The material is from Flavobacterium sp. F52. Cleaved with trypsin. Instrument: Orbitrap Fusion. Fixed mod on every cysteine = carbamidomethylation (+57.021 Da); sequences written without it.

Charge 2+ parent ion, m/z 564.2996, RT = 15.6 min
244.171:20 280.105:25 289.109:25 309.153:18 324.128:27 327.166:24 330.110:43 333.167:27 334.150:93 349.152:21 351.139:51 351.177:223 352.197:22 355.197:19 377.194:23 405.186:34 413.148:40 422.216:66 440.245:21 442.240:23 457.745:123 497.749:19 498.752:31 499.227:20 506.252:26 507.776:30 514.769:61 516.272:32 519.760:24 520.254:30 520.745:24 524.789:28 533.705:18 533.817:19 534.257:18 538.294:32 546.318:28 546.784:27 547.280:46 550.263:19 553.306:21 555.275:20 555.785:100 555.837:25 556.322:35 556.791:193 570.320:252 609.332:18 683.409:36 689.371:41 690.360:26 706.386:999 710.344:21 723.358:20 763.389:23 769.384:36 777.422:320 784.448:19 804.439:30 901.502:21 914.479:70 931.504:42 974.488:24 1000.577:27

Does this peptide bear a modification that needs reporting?
None to report.

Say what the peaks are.
mz,ion
538.29,y4
609.33,y5 +A
706.39,y6 +P
777.42,y7 +A
914.48,y8 +H
457.75,y8(2+)
514.77,y9(2+) +N
351.18,b3 +VNH
422.22,b4 +A
352.20,b7(2+) +PAI
506.25,y9-NH3(2+)
333.17,b3-H2O
334.15,b3-NH3
405.19,b4-NH3
555.79,prec-NH3(2+)
377.19,internal HAPA

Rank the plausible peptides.
VNHAPAISYR
Confidence in the match: confident

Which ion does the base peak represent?
The ion observed at m/z 706.386 is y6. It represents the last 6 residues (PAISYR), charge 1+.

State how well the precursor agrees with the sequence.
Calculated m/z: 564.3014; error: -3.3 ppm.